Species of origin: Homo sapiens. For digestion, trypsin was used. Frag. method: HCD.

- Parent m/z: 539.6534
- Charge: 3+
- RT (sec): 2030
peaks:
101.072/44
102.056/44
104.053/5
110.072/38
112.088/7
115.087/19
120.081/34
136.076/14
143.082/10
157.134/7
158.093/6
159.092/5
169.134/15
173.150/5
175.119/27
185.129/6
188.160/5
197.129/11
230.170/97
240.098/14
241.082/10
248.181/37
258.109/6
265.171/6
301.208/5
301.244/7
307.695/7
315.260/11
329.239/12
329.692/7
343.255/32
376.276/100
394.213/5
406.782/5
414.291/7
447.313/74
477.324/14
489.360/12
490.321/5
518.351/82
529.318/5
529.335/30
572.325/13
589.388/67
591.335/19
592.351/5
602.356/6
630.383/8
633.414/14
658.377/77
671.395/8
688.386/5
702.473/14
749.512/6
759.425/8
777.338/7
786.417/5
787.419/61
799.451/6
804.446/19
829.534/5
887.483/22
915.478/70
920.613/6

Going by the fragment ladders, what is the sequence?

With m/z 539.6534 and charge 3+, the precursor has a neutral mass of 1615.938 Da.

The y series goes from the C-terminus, and its starting value is water plus a proton (19.018):
y1 376.276: +357.258 = K(+229.16)
y2 447.313: +71.037 = A
y3 518.351: +71.038 = A
y4 589.388: +71.037 = A
y5 702.473: +113.085 = L/I
MH+ minus the last y ion: 914.47 = a gap, not read here

Starting from a proton (1.007), the b series reads from the N-terminus:
b1 343.255: +342.248 = L/I with the terminal +229.16
b2 529.335: +186.080 = W
b3 658.377: +129.042 = E
b4 787.419: +129.042 = E
b5 915.478: +128.059 = Q

The matched peptide reads [TMT6plex]-LWEEQLAAAK[TMT6plex] and has a calculated mass of 1615.934 Da. Caveat: nothing in these steps tells L from I.

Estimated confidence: 0.99
Peak annotations:
101.072  imm. Q
102.056  imm. E
115.087  internal AA-CO
143.082  internal AA
157.134  internal LA-CO
159.092  imm. W
185.129  internal LA
230.170  cleaved tag
240.098  internal EQ-H2O
258.109  internal EQ
315.260  a1
343.255  b1
376.276  y1
447.313  y2
518.351  y3
529.335  b2
589.388  y4
630.383  a3
658.377  b3
702.473  y5
759.425  a4
787.419  b4
887.483  a5
915.478  b5